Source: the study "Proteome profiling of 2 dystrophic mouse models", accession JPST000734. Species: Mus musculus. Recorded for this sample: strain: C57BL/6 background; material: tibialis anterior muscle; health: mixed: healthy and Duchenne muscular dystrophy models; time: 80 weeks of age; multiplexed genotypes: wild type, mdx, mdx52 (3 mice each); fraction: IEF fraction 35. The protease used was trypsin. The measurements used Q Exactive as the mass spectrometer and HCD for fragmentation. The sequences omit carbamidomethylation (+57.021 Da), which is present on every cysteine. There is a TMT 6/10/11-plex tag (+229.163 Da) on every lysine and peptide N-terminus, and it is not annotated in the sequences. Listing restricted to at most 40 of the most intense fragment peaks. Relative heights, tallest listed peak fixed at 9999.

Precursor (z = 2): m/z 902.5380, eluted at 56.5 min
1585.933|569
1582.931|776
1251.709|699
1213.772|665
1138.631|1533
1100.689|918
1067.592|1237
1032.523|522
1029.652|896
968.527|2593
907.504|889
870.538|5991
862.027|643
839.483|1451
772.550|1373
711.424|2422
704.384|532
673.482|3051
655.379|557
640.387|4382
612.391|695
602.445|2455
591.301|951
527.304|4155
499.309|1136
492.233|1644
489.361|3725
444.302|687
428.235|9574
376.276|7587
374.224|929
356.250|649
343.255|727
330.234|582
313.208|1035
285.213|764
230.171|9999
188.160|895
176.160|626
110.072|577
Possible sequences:
#1 M(ox)DVLAQEVALLK, near certain
PTMs: oxidation on M1; Chemical formula: C75[13C]8H144N16[15N]2O23S; Calculated mass: 1803.0582 Da; Precursor mass error: +1.8 ppm; Protein: Tetranectin (Clec3b, P43025); Protein positions: 51-62; Neutral mass: 1803.061 Da
Peaks accounted for:
1585.933|569 [?]
1582.931|776 [?]
1251.709|699 [b10-CH4SO]
1213.772|665 [y9]
1138.631|1533 [b9-CH4SO]
1100.689|918 [y8]
1067.592|1237 [b8-CH4SO]
1032.523|522 [b7]
1029.652|896 [y7]
968.527|2593 [b7-CH4SO]
907.504|889 [?]
870.538|5991 [p-CH4SO++]
862.027|643 [?]
839.483|1451 [b6-CH4SO]
772.550|1373 [y5]
711.424|2422 [b5-CH4SO]
704.384|532 [b4]
673.482|3051 [y4]
655.379|557 [?]
640.387|4382 [b4-CH4SO]
612.391|695 [?]
602.445|2455 [y3]
591.301|951 [b3]
527.304|4155 [b3-CH4SO]
499.309|1136 [?]
492.233|1644 [b2]
489.361|3725 [y2]
444.302|687 [?]
428.235|9574 [b2-CH4SO]
376.276|7587 [y1]
374.224|929 [?]
356.250|649 [?]
343.255|727 [?]
330.234|582 [?]
313.208|1035 [?]
285.213|764 [?]
230.171|9999 [whole tag]
188.160|895 [?]
176.160|626 [?]
110.072|577 [?]